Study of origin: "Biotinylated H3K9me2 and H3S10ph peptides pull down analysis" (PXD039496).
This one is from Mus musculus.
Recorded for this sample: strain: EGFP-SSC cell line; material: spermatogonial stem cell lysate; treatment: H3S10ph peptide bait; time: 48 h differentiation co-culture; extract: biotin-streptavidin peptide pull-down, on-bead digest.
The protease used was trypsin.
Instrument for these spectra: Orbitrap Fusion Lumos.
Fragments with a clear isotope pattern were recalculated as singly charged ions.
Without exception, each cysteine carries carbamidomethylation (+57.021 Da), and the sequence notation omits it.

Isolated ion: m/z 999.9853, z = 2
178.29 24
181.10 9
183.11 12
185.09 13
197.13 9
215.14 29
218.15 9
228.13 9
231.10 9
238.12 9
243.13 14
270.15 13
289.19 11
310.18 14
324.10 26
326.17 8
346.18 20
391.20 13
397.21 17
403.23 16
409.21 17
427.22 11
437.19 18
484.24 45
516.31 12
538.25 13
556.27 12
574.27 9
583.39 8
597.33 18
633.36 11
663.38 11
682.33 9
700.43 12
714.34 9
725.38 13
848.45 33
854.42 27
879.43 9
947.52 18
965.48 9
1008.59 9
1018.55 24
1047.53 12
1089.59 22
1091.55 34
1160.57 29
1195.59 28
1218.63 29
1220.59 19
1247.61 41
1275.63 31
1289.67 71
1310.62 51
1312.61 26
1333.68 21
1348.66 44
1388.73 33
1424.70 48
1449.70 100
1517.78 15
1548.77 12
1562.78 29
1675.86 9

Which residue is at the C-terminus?
Arginine (R)

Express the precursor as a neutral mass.
Evaluating 2 × (m/z − 1.00728) gives 1997.956 Da.

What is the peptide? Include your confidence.
YCLITTSGCQDLAEVLR [99%]

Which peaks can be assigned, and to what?
  516.31 y4
  700.43 y6 +LA
  1160.57 y10
  1247.61 y11 +S
  1348.66 y12 +T
  1449.70 y13 +T
  1562.78 y14 +I
  1675.86 y15 +L
  324.10 b2 +YC
  437.19 b3 +L

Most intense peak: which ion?
m/z 1449.70 is identified as y13, representing the last 13 residues (TTSGCQDLAEVLR), charge 1+.

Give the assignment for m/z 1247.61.
Assignment for m/z 1247.61: y11, i.e. the last 11 residues (SGCQDLAEVLR), charge 1+.